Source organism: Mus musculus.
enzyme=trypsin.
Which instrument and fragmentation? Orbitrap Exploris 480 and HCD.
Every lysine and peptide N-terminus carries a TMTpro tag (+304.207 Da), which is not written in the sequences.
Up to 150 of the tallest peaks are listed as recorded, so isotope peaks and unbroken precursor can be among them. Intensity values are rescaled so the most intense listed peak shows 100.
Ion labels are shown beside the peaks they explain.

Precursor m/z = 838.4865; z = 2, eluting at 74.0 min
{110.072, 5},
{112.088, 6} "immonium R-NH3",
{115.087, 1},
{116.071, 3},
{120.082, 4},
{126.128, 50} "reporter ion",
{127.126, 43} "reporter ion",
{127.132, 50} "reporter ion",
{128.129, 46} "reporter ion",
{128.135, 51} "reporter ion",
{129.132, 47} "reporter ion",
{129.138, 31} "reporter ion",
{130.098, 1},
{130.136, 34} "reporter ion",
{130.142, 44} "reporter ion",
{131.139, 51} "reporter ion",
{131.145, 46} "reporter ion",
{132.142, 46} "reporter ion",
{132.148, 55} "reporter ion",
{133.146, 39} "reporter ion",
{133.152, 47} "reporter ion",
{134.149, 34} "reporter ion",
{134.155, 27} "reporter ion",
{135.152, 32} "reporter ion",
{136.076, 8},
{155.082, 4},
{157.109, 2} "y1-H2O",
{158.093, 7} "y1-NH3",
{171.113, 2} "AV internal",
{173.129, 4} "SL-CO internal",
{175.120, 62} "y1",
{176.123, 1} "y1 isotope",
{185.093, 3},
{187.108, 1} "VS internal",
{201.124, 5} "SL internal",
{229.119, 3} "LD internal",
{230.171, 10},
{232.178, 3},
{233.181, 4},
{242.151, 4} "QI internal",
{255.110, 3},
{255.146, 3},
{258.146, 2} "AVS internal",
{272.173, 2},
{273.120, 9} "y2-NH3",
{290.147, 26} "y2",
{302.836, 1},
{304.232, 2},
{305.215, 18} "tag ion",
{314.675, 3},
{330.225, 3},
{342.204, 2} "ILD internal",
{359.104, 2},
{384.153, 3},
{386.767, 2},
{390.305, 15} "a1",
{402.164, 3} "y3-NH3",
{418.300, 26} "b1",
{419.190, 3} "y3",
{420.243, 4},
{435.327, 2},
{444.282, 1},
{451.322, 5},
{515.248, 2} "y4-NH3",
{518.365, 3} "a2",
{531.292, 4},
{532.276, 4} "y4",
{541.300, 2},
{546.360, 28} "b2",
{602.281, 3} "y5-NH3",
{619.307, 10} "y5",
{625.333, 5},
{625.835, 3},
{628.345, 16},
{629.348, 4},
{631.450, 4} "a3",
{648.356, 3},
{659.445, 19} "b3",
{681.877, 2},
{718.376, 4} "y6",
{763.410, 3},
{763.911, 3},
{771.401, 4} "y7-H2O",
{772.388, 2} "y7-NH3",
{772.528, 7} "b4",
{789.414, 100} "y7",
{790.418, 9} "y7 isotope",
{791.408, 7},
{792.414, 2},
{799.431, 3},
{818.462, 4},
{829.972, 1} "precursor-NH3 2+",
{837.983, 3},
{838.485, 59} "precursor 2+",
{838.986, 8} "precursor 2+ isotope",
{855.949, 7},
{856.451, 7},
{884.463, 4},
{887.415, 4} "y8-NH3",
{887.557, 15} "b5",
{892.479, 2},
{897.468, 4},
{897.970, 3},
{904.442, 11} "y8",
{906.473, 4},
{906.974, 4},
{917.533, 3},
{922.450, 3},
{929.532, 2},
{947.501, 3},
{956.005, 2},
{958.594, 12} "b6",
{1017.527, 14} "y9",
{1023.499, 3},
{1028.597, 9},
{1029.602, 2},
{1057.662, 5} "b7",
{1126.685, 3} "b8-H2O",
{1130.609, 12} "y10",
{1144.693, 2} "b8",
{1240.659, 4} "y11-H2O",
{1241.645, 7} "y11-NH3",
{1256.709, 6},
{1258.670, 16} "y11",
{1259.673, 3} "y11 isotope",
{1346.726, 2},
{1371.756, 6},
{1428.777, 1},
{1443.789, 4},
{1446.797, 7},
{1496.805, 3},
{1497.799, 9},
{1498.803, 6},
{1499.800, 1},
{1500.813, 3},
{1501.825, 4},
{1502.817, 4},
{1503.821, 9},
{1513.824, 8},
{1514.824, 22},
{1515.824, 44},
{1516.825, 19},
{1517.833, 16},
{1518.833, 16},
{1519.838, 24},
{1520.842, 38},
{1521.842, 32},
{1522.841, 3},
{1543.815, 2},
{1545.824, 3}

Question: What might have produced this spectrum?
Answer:
1) LQILDAVSLEDR 0.99

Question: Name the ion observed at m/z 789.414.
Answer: That's y7 at m/z 789.414, in other words the last 7 residues (AVSLEDR), charge 1+.

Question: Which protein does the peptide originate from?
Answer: Lon protease homolog 2, peroxisomal (Lonp2, Q9DBN5), residues 199 to 210.

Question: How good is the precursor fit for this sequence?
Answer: Referenced to the computed m/z of 838.4811, the error is +6.4 ppm.

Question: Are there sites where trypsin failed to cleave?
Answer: None present.